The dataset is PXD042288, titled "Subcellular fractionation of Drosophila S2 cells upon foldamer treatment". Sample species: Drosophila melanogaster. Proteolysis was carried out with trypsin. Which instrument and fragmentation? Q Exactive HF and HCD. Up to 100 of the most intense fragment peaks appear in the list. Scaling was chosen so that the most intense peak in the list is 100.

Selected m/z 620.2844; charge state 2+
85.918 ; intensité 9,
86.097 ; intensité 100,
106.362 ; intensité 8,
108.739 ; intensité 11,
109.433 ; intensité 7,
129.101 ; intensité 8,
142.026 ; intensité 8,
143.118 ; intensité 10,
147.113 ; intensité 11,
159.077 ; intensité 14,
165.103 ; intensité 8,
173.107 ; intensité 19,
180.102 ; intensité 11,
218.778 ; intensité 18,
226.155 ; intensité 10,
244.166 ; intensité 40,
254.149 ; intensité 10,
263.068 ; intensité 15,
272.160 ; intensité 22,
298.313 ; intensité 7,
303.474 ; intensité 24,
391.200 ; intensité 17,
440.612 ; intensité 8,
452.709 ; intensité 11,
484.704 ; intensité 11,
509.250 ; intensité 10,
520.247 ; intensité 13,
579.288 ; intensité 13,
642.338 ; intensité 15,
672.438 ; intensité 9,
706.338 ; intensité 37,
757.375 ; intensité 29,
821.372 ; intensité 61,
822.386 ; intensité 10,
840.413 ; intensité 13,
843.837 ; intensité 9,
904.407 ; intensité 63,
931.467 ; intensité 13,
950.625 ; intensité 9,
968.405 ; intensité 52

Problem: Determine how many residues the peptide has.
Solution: It has 11 residues.

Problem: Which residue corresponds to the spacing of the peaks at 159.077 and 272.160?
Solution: With a residue mass of 113.084, leucine or isoleucine (L/I) matches the gap of 113.083.

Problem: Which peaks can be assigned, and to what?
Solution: 147.113 = y1 | 244.166 = y2 | 391.200 = y3 | 520.247 = y4 | 706.338 = y6 | 821.372 = y7 | 968.405 = y8 | 484.704 = y8²⁺ | 159.077 = b2 | 272.160 = b3 | 129.101 = y1-H2O | 226.155 = y2-H2O | 757.375 = y7-CH4SO | 904.407 = y8-CH4SO | 452.709 = y8-CH4SO²⁺ | 254.149 = b3-H2O | 263.068 = int. M(+15.99)D | 86.097 = L/I immonium

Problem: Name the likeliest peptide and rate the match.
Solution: TGIM(+15.99)DSVEM(+15.99)PK (near certain, 99%)

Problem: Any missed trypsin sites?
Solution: Zero.